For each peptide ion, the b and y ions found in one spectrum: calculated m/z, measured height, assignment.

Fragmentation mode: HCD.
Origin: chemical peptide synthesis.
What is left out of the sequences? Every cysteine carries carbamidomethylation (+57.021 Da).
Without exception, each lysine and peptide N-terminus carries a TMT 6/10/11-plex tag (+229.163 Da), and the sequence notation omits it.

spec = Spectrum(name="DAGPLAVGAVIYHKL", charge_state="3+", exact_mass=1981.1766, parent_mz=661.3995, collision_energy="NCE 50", mass=[313.713,345.197,416.234,473.256,489.360,570.308,626.419,683.393,754.430,789.482,853.498,902.566,910.520,981.557], I=[0.05,0.22,0.17,1.00,0.35,0.16,0.13,0.60,0.57,0.07,0.07,0.02,0.10,0.04], label=["y3++","b1","b2","b3","y2","b4","y3","b5","b6","y4","b7","y5","b8","b9"])

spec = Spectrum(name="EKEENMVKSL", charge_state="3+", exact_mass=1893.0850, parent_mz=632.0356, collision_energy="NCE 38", mass=[132.102,219.134,358.739,359.213,423.260,487.782,544.803,576.392,610.323,659.857,675.460,716.471,768.447,806.501,838.486,845.513,920.544,974.556,1049.586,1088.599,1178.629,1219.639,1318.708], I=[0.02,0.05,0.15,0.26,0.45,0.59,1.00,0.66,0.93,0.53,0.32,0.02,0.20,0.16,0.02,0.03,0.17,0.03,0.08,0.09,0.05,0.08,0.07], label=["y1","y2","b2++","b1","b3++","b4++","b5++","y3","b6++","b7++","y4","b2","y9++","y5","b8++","b3","y6","b4","y7","b5","y8","b6","b7"])

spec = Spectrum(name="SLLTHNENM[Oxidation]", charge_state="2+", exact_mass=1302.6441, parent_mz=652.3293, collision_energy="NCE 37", mass=[166.053,280.096,317.202,381.148,391.242,430.286,448.264,512.785,523.182,543.370,569.806,644.418,660.241,781.477,895.520,1024.562,1138.605], I=[0.09,0.07,0.10,0.02,0.26,0.25,0.47,0.29,0.01,0.51,0.10,1.00,0.02,0.18,0.06,0.03,0.01], label=["y1","y2","b1","y6++","b5++","b2","b6++","b7++","y4","b3","b8++","b4","y5","b5","b6","b7","b8"])

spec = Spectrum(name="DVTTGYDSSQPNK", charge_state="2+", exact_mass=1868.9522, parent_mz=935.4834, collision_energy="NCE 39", mass=[345.197,376.276,444.266,490.319,545.313,587.371,646.361,703.382,715.430,802.462,866.446,889.494,981.473,1004.521,1068.505,1155.537,1224.606,1283.595,1325.653,1426.701], I=[0.67,0.27,0.29,0.09,0.20,1.00,0.15,0.14,0.07,0.07,0.14,0.26,0.34,0.05,0.11,0.07,0.04,0.16,0.05,0.10], label=["b1","y1","b2","y2","b3","y3","b4","b5","y4","y5","b6","y6","b7","y7","b8","b9","y9","b10","y10","y11"])

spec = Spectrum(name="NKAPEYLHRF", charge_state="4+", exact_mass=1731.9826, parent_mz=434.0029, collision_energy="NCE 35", mass=[166.086,230.127,286.669,322.187,344.213,351.239,368.200,386.758,435.284,459.246,499.805,572.330,581.337,637.879,735.394,864.436,961.489], I=[0.03,0.08,0.04,0.08,0.07,0.56,0.01,0.76,0.03,0.51,1.00,0.28,0.15,0.01,0.14,0.04,0.03], label=["y1","y3++","y4++","y2","b1","b2++","y5++","b3++","b4++","y3","b5++","y4","b6++","b7++","y5","y6","y7"])

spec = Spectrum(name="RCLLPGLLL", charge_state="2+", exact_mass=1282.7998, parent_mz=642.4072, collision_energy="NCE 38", mass=[132.102,245.186,386.271,386.739,435.265,463.776,512.344,520.318,546.302,576.860,659.386,772.470,898.543,926.544,1039.628,1152.712], I=[0.07,0.29,0.05,0.26,0.12,1.00,0.15,0.99,0.02,0.39,0.10,0.30,0.04,0.30,0.27,0.02], label=["y1","y2","b1","b4++","b5++","b6++","y5","b7++","b2","b8++","b3","b4","y8","b6","b7","b8"])

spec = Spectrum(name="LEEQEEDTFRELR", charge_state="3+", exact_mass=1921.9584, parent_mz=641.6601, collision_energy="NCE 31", mass=[175.119,288.203,343.254,411.235,417.246,468.749,472.297,533.270,601.339,661.820,726.342,729.398,753.867,790.863,818.389,858.441,874.931,987.483,1102.510], I=[0.25,0.74,0.12,0.88,0.06,0.25,0.15,0.29,0.19,0.19,0.07,0.16,0.07,0.11,1.00,0.16,0.19,0.12,0.22], label=["y1","y2","b1","y6++","y3","y7++","b2","y8++","b3","y10++","y11++","b4","b10++","y12++","b11++","b5","b12++","b6","b7"])

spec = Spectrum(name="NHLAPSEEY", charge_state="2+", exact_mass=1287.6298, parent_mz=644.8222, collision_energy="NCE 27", mass=[182.081,311.124,333.200,344.213,381.727,425.243,481.272,489.764,527.198,554.285,594.356,624.251,665.393,695.288,849.478,978.521,1107.563], I=[0.06,0.02,0.11,0.03,0.02,0.04,0.23,0.13,0.01,0.21,0.35,0.32,1.00,0.06,0.03,0.06,0.02], label=["y1","y2","b4++","b1","b5++","b6++","b2","b7++","y4","b8++","b3","y5","b4","y6","b6","b7","b8"])